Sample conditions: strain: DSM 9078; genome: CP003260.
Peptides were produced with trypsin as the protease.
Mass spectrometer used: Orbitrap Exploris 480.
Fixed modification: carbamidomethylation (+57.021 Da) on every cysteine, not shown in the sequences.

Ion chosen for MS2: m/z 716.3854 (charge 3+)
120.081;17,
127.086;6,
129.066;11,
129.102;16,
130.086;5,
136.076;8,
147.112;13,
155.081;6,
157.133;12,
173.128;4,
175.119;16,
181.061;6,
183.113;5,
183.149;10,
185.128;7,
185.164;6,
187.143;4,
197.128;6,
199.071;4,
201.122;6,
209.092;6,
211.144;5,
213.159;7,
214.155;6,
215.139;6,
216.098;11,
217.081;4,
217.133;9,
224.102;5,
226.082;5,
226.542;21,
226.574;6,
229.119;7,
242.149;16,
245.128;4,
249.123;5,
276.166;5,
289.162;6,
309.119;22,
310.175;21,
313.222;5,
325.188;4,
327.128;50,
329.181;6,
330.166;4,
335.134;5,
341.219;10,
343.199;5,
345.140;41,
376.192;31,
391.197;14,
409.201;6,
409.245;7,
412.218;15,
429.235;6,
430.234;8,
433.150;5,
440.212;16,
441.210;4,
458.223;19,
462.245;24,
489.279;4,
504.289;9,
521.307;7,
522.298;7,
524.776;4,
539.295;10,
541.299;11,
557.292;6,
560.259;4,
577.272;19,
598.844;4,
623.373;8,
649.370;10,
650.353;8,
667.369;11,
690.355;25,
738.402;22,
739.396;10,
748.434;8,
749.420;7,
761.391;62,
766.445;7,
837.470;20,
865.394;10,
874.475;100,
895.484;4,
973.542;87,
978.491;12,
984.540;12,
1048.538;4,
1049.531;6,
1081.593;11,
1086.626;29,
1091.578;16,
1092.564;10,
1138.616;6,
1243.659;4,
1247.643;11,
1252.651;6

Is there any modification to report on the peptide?
Negative.

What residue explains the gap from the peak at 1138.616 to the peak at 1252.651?
Spacing 114.035 -> asparagine (N), residue mass 114.043.

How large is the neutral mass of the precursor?
2146.134 Da, calculated as (m/z − 1.00728) × 3.

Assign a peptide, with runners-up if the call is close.
QPVTLQVENGPFVDTIVYK [0.99]

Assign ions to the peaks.
120.081 F immonium | 129.102 y1-H2O | 130.086 y1-NH3 | 136.076 Y immonium | 147.112 y1 | 209.092 b2-NH3 | 310.175 y2 | 325.188 b3 | 330.166 internal DTI | 341.219 internal LQV | 343.199 internal TLQ | 409.245 y3 | 429.235 internal VDTI | 521.307 b5-H2O | 522.298 b5-NH3 | 541.299 y9++ | 623.373 y5 | 649.370 b6-H2O | 650.353 b6-NH3 | 667.369 b6 | 738.402 y6 | 748.434 b7-H2O | 749.420 b7-NH3 | 766.445 b7 | 837.470 y7 | 895.484 b8 | 984.540 y8 | 1048.538 b10-H2O | 1049.531 b10-NH3 | 1081.593 y9 | 1138.616 y10 | 1252.651 y11